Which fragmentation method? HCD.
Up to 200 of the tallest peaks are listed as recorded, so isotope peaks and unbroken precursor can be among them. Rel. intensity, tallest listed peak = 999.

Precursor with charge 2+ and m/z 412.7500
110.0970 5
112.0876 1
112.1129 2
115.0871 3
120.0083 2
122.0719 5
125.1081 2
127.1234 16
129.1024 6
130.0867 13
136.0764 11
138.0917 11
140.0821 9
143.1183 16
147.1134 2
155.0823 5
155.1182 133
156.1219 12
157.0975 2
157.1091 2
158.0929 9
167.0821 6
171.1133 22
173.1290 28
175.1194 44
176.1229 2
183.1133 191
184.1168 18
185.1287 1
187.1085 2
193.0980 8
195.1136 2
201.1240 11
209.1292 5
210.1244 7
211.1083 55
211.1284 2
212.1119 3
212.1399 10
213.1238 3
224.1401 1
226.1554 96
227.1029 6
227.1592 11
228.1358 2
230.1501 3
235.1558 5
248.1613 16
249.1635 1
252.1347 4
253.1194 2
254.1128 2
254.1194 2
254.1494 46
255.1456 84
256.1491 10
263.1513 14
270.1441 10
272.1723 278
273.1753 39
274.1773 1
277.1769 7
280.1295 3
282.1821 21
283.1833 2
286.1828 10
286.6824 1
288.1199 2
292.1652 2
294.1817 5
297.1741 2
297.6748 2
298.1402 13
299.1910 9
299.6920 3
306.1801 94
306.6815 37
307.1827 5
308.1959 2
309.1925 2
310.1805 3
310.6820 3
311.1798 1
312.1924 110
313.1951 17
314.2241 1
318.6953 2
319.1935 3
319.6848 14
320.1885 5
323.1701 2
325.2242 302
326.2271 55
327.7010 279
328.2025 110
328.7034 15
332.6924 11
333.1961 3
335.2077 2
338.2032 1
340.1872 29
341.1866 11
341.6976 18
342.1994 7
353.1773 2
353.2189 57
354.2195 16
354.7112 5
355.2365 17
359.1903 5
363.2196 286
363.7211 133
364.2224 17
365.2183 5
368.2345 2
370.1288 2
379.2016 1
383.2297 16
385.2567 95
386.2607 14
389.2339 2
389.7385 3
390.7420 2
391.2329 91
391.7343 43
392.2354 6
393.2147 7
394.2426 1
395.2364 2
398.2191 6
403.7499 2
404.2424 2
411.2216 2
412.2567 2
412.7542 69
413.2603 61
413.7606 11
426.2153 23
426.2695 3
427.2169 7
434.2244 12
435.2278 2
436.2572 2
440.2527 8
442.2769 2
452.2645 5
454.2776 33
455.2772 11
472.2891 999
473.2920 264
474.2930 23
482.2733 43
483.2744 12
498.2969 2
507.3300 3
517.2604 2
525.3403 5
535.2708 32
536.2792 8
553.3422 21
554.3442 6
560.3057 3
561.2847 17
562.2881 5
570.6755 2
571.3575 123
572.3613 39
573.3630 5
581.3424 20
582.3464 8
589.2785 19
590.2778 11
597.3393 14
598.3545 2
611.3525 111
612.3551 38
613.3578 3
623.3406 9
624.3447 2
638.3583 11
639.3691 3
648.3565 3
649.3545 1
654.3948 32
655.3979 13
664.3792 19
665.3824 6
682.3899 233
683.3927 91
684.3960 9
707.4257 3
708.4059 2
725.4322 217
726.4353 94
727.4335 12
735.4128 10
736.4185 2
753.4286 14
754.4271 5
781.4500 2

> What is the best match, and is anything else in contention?
* [Carbamyl]-PIVSLPR, 90%

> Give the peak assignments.
112.0876 = R-NH3 immonium, 157.1091 = y1-H2O, 158.0929 = y1-NH3, 173.1290 = int. SL-CO, 175.1194 = y1, 176.1229 = y1 isotope, 183.1133 = int. SL-H2O, 184.1168 = int. SL-H2O isotope, 187.1085 = int. VS, 201.1240 = int. SL, 226.1554 = a2, 227.1592 = a2 isotope, 228.1358 = y4-NH3^2, 254.1494 = b2, 255.1456 = y2-NH3, 256.1491 = y2-NH3 isotope, 272.1723 = y2, 273.1753 = y2 isotope, 274.1773 = y2 2nd isotope, 277.1769 = y5-H2O^2, 286.1828 = y5^2, 286.6824 = y5^2 isotope, 325.2242 = a3, 326.2271 = a3 isotope, 335.2077 = b3-H2O, 353.2189 = b3, 354.2195 = b3 isotope, 368.2345 = y3-NH3, 385.2567 = y3, 386.2607 = y3 isotope, 403.7499 = p-H2O^2, 404.2424 = p-NH3^2, 412.2567 = a4, 412.7542 = p^2, 440.2527 = b4, 454.2776 = y4-H2O, 455.2772 = y4-H2O isotope, 472.2891 = y4, 473.2920 = y4 isotope, 474.2930 = y4 2nd isotope, 571.3575 = y5, 572.3613 = y5 isotope, 573.3630 = y5 2nd isotope

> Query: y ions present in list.
y1, y2, y3, y4 and y5.

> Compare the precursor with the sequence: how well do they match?
We calculate m/z 412.7531, so the error is -7.4 ppm.

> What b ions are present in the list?
b2, b3 and b4.

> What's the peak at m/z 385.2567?
The annotation at m/z 385.2567 is y3, which stands for the last 3 residues (LPR), charge 1+.